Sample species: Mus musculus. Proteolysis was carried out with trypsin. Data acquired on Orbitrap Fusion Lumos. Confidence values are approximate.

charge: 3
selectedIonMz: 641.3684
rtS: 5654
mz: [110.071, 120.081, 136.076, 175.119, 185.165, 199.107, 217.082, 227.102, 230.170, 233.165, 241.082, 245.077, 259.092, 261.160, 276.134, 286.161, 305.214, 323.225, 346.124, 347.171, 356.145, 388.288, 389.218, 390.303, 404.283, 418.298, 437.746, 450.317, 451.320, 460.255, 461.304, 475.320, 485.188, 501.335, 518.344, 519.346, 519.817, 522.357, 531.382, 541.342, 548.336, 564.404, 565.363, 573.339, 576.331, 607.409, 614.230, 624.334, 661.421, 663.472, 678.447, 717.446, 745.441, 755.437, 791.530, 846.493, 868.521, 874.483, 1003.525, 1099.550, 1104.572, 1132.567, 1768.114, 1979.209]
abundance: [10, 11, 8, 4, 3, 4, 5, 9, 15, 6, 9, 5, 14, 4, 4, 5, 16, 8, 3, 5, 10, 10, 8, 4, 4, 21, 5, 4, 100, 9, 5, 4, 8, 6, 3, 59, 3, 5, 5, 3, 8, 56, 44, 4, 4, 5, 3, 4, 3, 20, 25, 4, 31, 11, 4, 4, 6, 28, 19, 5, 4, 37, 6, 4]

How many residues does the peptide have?
Number of residues: 15.

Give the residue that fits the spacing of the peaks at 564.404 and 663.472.
The gap equals 99.068 and corresponds to valine (V), which has a residue mass of 99.068.

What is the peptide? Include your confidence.
IFQALNGATDEVVLK[+304.2071]
Match confidence: 0.99

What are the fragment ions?
451.320: y1 | 564.404: y2 | 663.472: y3 | 305.214: tag ion | 120.081: immonium F | 460.255: b4 | 389.218: b3 | 233.165: a2 | 347.171: FQA internal | 261.160: b2 | 573.339: b5 | 346.124: TDE internal

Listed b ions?
b2, b3, b4 and b5.